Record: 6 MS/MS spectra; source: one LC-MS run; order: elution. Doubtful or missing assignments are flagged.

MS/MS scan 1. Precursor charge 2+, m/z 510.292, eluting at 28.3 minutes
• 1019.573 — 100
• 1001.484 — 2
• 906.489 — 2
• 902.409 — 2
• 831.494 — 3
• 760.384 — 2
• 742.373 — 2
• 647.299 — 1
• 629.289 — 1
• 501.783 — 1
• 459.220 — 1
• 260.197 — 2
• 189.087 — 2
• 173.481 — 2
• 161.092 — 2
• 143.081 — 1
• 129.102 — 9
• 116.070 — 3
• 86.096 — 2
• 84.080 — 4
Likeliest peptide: STNDKTIKL (strong)
Intensity explained: 84% | Bonds covered: 3 of 8 | Order taken from the database: S1-T2, N3-T6, K8-L9
Ion assignments: 260.197 y2 +KL; 831.494 y7; 189.087 b2 +ST; 647.299 b6; 760.384 b7 +I; 629.289 b6-H2O; 742.373 b7-H2O; 161.092 a2; 1019.573 p; 84.080 immonium K-NH3; 86.096 immonium L/I

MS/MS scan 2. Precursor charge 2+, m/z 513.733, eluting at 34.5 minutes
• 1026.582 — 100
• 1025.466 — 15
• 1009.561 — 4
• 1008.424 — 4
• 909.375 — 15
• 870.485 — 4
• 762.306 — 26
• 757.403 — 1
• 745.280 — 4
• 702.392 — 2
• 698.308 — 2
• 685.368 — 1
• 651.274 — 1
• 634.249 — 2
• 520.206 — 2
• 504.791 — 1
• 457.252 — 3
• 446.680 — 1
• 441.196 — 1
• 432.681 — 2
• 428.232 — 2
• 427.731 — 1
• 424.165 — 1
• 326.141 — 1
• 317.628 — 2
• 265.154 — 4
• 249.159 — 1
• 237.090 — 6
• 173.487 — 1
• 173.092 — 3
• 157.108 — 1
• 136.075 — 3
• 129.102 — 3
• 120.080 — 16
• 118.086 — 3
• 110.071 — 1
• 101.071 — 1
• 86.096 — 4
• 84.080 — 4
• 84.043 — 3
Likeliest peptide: KM[Oxidation]DENQFV (very strong)
Intensity explained: 33% | Bonds covered: 4 of 7 | Order taken from the database: K1-E4
Ion assignments: 118.086 y1 +V; 265.154 y2 +F; 520.206 b4; 634.249 b5 +N; 317.628 b5(2+); 762.306 b6 +Q; 909.375 b7 +F; 698.308 b6-CH4SO; 745.280 b6-NH3; 446.680 b7-NH3(2+); 84.043 immonium E-H2O; 84.080 immonium K-NH3; 101.071 immonium Q; 120.080 immonium F

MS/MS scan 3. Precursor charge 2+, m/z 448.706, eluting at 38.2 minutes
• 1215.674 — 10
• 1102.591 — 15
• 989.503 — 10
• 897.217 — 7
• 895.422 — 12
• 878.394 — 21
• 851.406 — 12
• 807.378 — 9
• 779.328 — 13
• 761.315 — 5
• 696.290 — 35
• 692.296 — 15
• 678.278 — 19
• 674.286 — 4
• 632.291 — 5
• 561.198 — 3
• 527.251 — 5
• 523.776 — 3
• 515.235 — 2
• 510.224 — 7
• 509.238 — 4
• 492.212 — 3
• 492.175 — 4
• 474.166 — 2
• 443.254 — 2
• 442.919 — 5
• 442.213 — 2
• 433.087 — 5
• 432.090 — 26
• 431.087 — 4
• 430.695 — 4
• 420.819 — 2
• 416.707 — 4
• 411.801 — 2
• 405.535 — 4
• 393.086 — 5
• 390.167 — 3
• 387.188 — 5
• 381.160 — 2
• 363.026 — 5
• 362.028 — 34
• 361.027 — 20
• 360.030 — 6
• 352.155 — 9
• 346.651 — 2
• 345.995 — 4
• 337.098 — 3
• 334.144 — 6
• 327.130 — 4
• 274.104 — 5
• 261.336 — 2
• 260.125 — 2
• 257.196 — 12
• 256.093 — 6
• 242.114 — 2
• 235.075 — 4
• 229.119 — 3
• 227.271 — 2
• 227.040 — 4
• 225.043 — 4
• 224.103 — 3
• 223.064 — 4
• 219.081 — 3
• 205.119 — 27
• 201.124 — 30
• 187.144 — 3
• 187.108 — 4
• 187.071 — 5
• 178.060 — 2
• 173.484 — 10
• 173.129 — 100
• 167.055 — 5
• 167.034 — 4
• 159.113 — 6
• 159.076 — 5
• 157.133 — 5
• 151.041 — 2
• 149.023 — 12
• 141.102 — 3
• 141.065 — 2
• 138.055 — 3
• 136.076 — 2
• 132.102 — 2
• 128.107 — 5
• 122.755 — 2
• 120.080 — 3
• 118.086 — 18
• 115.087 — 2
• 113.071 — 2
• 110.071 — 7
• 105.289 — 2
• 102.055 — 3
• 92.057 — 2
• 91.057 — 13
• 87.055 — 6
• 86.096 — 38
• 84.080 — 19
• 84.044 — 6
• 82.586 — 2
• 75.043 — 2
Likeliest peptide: SIGESAM[Oxidation]SV (very strong)
Intensity explained: 48% | Bonds covered: 5 of 8 | From protein: Sec1 family domain-containing protein 2 (SCFD2, Q8WU76) | Order taken from the database: S1-I2, G3-E4, S5-A6
Ion assignments: 118.086 y1 +V; 205.119 y2 +S; 352.155 y3 +M[Oxidation]; 510.224 y5 +SA; 696.290 y7 +GE; 201.124 b2 +SI; 387.188 b4 +GE; 692.296 b7 +SAM[Oxidation]; 779.328 b8 +S; 187.108 y2-H2O; 334.144 y3-H2O; 492.212 y5-H2O; 632.291 y7-CH4SO; 678.278 y7-H2O; 527.251 b6-H2O; 674.286 b7-H2O; 761.315 b8-H2O; 173.129 a2; 416.707 p-CH4SO(2+); 141.065 int(SA-H2O); 159.076 int(SA); 187.071 int(GE); 219.081 int(AM[Oxidation]); 235.075 int(M[Oxidation]S); 256.093 int(GES-H2O); 274.104 int(GES); 84.044 immonium E-H2O; 86.096 immonium L/I; 102.055 immonium E

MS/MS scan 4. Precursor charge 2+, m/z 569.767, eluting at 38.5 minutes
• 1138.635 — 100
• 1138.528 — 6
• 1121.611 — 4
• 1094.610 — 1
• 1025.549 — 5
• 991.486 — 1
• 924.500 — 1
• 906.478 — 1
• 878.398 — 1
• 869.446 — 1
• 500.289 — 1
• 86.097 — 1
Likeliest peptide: VM[Oxidation]DRMATGLE (very weak); VMDRM[Oxidation]ATGLE (very weak)
The site of the modification is ambiguous.
Ion assignments (top candidate): 878.398 b8; 991.486 b9 +L; 1138.528 p; 86.097 immonium L/I

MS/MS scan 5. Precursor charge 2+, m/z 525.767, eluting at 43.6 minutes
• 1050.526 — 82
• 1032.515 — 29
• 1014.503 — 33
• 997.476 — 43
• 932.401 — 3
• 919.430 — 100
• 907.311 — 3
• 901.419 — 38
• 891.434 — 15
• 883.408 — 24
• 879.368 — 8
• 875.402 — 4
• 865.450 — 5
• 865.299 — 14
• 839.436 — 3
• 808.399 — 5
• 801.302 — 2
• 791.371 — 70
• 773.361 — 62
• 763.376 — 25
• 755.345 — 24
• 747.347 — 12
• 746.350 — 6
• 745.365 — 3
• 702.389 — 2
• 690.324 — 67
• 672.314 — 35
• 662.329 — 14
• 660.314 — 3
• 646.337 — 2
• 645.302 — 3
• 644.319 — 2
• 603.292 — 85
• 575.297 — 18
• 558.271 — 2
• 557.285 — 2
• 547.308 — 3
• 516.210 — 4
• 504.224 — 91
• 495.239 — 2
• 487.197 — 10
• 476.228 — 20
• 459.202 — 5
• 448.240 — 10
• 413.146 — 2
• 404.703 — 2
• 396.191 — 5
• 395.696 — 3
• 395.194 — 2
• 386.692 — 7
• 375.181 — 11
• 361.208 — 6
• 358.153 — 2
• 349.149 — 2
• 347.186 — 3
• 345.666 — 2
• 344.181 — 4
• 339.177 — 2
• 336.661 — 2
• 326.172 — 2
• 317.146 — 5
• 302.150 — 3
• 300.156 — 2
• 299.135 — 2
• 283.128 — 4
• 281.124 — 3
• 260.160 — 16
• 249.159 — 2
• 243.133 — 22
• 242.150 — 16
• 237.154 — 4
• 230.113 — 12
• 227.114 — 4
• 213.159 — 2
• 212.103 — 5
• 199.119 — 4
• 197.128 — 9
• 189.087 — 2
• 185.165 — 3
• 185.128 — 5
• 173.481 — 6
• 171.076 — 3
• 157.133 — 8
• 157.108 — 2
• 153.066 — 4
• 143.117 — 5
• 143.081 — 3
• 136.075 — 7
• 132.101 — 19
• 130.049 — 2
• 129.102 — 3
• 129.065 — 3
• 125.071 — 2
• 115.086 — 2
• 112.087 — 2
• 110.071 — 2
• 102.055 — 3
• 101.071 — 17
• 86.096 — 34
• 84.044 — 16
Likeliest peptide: RSMEVSTQL (very strong)
Intensity explained: 73% | Bonds covered: 6 of 8 | From protein: Structural maintenance of chromosomes protein 3 (SMC3, Q9UQE7) | Order taken from the database: R1-M3
Ion assignments: 132.101 y1 +L; 260.160 y2 +Q; 361.208 y3 +T; 448.240 y4 +S; 547.308 y5 +V; 375.181 b3 +RSM; 504.224 b4 +E; 603.292 b5 +V; 302.150 b5(2+); 690.324 b6 +S; 345.666 b6(2+); 791.371 b7 +T; 396.191 b7(2+); 919.430 b8 +Q; 242.150 y2-H2O; 243.133 y2-NH3; 344.181 y3-NH3; 227.114 b2-NH3; 358.153 b3-NH3; 487.197 b4-NH3; 672.314 b6-H2O; 336.661 b6-H2O(2+); 773.361 b7-H2O; 901.419 b8-H2O; 347.186 a3; 476.228 a4; 575.297 a5; 662.329 a6; 763.376 a7; 891.434 a8; 1050.526 p; 171.076 int(ST-H2O); 189.087 int(ST); 212.103 int(TQ-H2O); 230.113 int(TQ); 299.135 int(STQ-H2O); 317.146 int(STQ); 84.044 immonium E-H2O; 86.096 immonium L/I; 101.071 immonium Q; 102.055 immonium E; 112.087 immonium R-NH3

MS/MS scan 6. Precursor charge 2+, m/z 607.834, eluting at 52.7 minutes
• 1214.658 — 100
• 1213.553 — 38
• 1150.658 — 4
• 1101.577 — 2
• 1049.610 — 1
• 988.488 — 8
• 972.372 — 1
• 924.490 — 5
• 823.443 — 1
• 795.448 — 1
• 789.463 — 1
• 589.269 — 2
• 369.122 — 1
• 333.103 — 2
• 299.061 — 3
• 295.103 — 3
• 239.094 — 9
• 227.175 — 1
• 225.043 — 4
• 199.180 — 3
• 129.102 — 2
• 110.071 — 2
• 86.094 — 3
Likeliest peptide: IIYDRKFLM[Oxidation] (strong)
Intensity explained: 63% | Bonds covered: 4 of 8 | From protein: Eukaryotic translation initiation factor 4E-binding protein 1 (EIF4EBP1, Q13541) | Order taken from the database: Y3-K6, F7-L8
Ion assignments: 988.488 y7; 1101.577 y8 +I; 227.175 b2 +II; 789.463 b6; 1049.610 b8 +FL; 924.490 y7-CH4SO; 199.180 a2; 1214.658 p; 86.094 immonium L/I

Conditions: The sample derives from Homo sapiens. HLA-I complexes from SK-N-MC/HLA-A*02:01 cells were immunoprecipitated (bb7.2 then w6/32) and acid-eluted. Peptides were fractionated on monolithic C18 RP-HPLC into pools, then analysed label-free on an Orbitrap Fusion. Sample conditions: run type: fraction series; strain: SK-N-MC expressing HLA-A*02:01; material: cells; health: Ewing sarcoma; treatment: untreated; extract: HLA class I peptides (bb7.2 immunoprecipitation); fraction: 5. The peptides went into the measurement without being digested by a protease. Spectra from Orbitrap Fusion.